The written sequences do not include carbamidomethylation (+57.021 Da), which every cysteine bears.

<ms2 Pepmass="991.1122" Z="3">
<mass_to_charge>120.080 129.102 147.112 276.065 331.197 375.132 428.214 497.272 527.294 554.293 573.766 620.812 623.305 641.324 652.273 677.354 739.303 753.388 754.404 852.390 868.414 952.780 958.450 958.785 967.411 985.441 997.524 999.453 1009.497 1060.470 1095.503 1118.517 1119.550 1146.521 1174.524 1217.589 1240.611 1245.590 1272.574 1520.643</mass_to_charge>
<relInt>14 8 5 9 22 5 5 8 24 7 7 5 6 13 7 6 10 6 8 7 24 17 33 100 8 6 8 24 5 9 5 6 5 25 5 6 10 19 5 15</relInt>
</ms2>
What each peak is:
y1	147.112
y3	331.197
y6	652.273
y7	739.303
y8	852.390
y9	967.411
y10	1095.503
b4	527.294
b6	753.388
b7	868.414
b8	999.453
b9	1146.521
b9²⁺	573.766
b10	1245.590
b10²⁺	623.305
b12	1520.643
b17²⁺	1060.470
y1-H2O	129.102
y5-H3PO4	497.272
y6-H3PO4	554.293
y7-H3PO4	641.324
y8-H3PO4	754.404
y10-H3PO4	997.524
y12-H3PO4	1240.611
y12-H3PO4²⁺	620.812
y13-H3PO4²⁺	677.354
a9	1118.517
a10	1217.589
precursor-H3PO4³⁺	958.450
precursor-NH3³⁺	985.441
internal CD	276.065
internal VCD	375.132
F immonium	120.080
precursor-H3PO4³⁺+i	958.785
Ranked matches:
* ERIQPEDMFVCDINEKDISGPS[+79.9663]PSK 0.98
Modified residues: phosphorylation on S22 | Theoretical neutral mass: 2970.3140 Da | Explained intensity: 92% | Taxon: Homo sapiens | Measured neutral mass: 2970.315 Da

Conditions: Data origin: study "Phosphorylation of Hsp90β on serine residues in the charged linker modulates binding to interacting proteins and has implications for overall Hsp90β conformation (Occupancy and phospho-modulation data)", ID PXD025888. This one is from Homo sapiens. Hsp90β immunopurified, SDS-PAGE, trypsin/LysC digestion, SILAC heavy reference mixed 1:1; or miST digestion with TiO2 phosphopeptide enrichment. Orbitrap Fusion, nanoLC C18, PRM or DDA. Data acquired on Orbitrap Fusion.